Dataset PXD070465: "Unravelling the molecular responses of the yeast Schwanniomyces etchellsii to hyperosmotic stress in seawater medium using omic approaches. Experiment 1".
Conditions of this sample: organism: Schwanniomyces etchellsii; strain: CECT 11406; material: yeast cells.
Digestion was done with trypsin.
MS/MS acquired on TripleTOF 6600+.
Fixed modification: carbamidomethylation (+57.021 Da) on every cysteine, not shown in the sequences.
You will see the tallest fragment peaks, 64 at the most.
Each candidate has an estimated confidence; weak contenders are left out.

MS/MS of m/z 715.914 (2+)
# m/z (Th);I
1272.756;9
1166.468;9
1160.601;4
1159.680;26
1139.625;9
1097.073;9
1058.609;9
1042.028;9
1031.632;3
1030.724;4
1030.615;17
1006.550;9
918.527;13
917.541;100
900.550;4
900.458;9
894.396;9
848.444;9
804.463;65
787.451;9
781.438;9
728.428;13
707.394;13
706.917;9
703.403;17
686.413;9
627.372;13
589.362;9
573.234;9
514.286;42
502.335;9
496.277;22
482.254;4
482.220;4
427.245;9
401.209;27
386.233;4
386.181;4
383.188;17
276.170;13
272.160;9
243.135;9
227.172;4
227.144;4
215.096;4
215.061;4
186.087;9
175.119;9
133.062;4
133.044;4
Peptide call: SALELLTNSILTR
Probability correct: 99%
Formula: C62H111N17O21
Bond coverage: 10 of 12
Measured neutral mass: 1429.813 Da
Peak annotations:
175.12: y1
243.14: internal LE
272.16: b3
276.17: y2
383.19: b4-H2O
401.21: b4
496.28: b5-H2O
502.34: y4
514.29: b5
589.36: y5
627.37: b6
703.40: y6
706.92: p-H2O++
707.39: p-NH3++
728.43: b7
804.46: y7
917.54: y8
1030.62: y9
1159.68: y10
1272.76: y11